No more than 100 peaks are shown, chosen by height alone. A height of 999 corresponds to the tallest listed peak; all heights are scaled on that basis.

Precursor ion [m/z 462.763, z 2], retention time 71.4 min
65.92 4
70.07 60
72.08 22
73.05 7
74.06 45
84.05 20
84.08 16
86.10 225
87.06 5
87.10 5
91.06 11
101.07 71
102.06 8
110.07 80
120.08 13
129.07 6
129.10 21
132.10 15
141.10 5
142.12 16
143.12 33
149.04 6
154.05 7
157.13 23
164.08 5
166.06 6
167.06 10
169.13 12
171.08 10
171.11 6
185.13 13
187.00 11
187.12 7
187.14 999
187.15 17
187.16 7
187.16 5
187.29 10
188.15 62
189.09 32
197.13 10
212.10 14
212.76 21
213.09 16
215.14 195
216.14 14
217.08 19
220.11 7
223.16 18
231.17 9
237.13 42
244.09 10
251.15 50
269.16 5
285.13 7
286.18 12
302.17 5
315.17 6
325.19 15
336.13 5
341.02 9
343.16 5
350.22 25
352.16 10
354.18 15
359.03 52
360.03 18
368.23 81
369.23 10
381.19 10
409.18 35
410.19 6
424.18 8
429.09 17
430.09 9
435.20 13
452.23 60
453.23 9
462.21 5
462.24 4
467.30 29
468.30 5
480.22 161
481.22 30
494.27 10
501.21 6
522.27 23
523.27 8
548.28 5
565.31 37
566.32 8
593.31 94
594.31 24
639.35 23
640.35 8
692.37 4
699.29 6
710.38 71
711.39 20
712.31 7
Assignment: TLAGDVHIV [near certain, 98%]
Chemical formula: C41H69N11O13 | Bond coverage: 5 of 8 | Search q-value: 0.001 | From protein: Vacuolar protein sorting-associated protein 29 (VPS29, Q9UBQ0)
Fragment annotation: 72.08 imm. V, 74.06 a_1, 86.10 imm. L/I, 87.10 imm. L/I isotope, 101.07 internal-AG-CO, 110.07 imm. H, 129.07 internal-AG, 157.13 internal-LA-CO, 185.13 internal-LA, 187.14 a_2, 197.13 b_2-H2O, 215.14 b_2, 216.14 b_2 isotope, 223.16 internal-HI-CO, 231.17 y_2, 237.13 internal-VH, 244.09 internal-AGD, 251.15 internal-HI, 286.18 b_3, 325.19 b_4-H2O, 343.16 internal-AGDV, 350.22 y_3-H2O, 352.16 internal-DVH, 368.23 y_3, 369.23 y_3 isotope, 409.18 internal-GDVH, 410.19 internal-GDVH isotope, 467.30 y_4, 468.30 y_4 isotope, 639.35 y_6, 640.35 y_6 isotope, 692.37 y_7-H2O, 710.38 y_7, 711.39 y_7 isotope

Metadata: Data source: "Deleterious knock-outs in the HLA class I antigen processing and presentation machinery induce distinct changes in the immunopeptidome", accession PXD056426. Organism of origin: Homo sapiens. Sample conditions: strain: HAP1; material: cultured cells; extract: HLA class I immunopeptides (W6/32 immunoprecipitation). Take into account that no protease digestion was applied to these peptides. Measured on Q Exactive HF (HCD).